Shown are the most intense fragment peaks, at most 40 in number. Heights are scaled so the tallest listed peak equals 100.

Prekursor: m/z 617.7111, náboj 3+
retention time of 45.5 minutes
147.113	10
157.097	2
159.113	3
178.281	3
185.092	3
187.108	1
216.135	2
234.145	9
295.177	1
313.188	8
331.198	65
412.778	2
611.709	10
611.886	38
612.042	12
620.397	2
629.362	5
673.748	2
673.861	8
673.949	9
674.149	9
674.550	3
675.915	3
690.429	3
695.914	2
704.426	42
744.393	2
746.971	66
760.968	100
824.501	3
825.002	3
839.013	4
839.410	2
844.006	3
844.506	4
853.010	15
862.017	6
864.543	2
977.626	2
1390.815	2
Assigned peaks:
147.113: y1 +K
234.145: y2 +S
331.198: y3 +P
629.362: y6 +QGI
744.393: y7 +D
187.108: b2 +SV
412.778: b7^2
611.886: b11^2
675.915: b12^2 +Q
704.426: b13^2 +G
760.968: b14^2 +I
853.010: b16^2 +PS
216.135: y2-H2O
313.188: y3-H2O
157.097: y3-H2O^2
824.501: y15-NH3^2
864.543: b8-NH3
977.626: b9-NH3
1390.815: b13-NH3
695.914: b13-NH3^2
844.006: b16-H2O^2
844.506: b16-NH3^2
159.113: a2
611.709: parent-H2O^3
612.042: parent-NH3^3
185.092: PS internal
825.002: y15-NH3^2+i
Assignment: SVIRVLRGLLDQGIPSK
Conf.: 99%
Mods: none
Chemical formula: C82H147N25O23
Monoisotopic mass: 1850.1102 Da
Precursor error: +0.7 ppm
Backbone bonds with an ion: 9 of 16
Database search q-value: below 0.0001
Source protein: Tyrosine-protein phosphatase non-receptor type 13 (PTPN13, Q12923)
Position in protein: 2199-2215
Taxon: Homo sapiens
Precursor neutral mass: 1850.111 Da

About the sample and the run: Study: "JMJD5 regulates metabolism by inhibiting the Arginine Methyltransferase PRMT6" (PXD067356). Organisms in this study: Homo sapiens and Mus musculus. Experimental condition: genotype: JMJD5 wild type. Proteolysis: trypsin. Acquisition details: instrument Orbitrap Fusion Lumos, fragmentation HCD.